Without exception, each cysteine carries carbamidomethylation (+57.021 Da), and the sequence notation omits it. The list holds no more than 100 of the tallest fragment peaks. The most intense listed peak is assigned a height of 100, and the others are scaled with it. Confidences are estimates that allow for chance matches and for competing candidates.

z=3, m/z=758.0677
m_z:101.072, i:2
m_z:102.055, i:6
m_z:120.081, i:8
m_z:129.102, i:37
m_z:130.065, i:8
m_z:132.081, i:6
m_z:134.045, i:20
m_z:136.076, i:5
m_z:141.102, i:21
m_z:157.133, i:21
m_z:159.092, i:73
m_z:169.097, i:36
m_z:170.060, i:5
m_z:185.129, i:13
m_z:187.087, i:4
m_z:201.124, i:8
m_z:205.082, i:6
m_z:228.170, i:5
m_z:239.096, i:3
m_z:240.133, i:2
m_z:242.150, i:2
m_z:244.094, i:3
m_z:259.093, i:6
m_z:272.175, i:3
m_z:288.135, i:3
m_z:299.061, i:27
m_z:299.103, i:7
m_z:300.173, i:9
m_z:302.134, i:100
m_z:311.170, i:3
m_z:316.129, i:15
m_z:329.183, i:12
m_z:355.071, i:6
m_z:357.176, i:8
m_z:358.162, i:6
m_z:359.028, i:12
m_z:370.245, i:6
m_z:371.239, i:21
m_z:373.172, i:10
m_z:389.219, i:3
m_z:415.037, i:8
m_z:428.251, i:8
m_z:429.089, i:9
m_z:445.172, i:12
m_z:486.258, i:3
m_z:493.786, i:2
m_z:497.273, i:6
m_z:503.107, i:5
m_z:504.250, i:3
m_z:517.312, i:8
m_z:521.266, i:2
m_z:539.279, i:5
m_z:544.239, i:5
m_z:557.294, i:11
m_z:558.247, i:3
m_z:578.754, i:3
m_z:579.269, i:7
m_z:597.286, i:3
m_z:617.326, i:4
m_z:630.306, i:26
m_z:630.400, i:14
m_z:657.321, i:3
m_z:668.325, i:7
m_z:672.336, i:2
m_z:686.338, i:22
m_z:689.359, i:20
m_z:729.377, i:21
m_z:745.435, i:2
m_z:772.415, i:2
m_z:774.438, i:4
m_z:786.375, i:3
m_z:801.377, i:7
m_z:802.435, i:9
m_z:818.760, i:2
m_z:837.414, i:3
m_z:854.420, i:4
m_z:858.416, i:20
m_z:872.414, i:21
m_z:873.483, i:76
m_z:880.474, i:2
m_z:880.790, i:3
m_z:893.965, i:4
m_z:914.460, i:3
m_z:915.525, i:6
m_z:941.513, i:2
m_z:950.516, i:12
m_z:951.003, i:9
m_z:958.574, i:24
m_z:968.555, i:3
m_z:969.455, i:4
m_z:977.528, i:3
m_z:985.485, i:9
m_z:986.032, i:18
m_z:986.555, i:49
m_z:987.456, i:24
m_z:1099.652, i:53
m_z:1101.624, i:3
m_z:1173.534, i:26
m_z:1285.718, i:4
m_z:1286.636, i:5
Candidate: ALGKFLQDILWEEVKEAPAD
Estimated probability: 99%
Theoretical neutral mass: 2271.1787 Da
Explained intensity: 69%
Backbone bonds with an ion: 16 of 19
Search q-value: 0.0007
Organism: Mus musculus
Observed mass: 2271.181 Da
Fragment matches:
y1: 134.045
y2: 205.082
y3: 302.134
y4: 373.172
y6: 630.306
y7: 729.377
y8: 858.416
y9: 987.456
y10: 1173.534
y11: 1286.636
b2: 185.129
b3: 242.150
b4: 370.245
b5: 517.312
b6: 630.400
b8: 873.483
b9: 986.555
b9²⁺: 493.786
b10: 1099.652
b11: 1285.718
b13²⁺: 772.415
b16²⁺: 950.516
b17²⁺: 986.032
y9-H2O: 969.455
y10-NH3²⁺: 578.754
b9-H2O: 968.555
b16-H2O²⁺: 941.513
b17-NH3²⁺: 977.528
a2: 157.133
a9: 958.574
AP-CO internal: 141.102
AP internal: 169.097
VK internal: 228.170
APA internal: 240.133
QD internal: 244.094
EE internal: 259.093
LW-CO internal: 272.175
WE-CO internal: 288.135
LW internal: 300.173
KEA-H2O internal: 311.170
WE internal: 316.129
KEA internal: 329.183
LQD internal: 357.176
EEV internal: 358.162
FLQ internal: 389.219
VKEA internal: 428.251
WEE internal: 445.172
EEVK internal: 486.258
WEEV internal: 544.239
imm Q: 101.072
imm E: 102.055
imm F: 120.081
imm W: 159.092

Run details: Organism(s): Mus musculus. The spectra come from peptides that were not subjected to protease digestion. These spectra were measured on Q Exactive.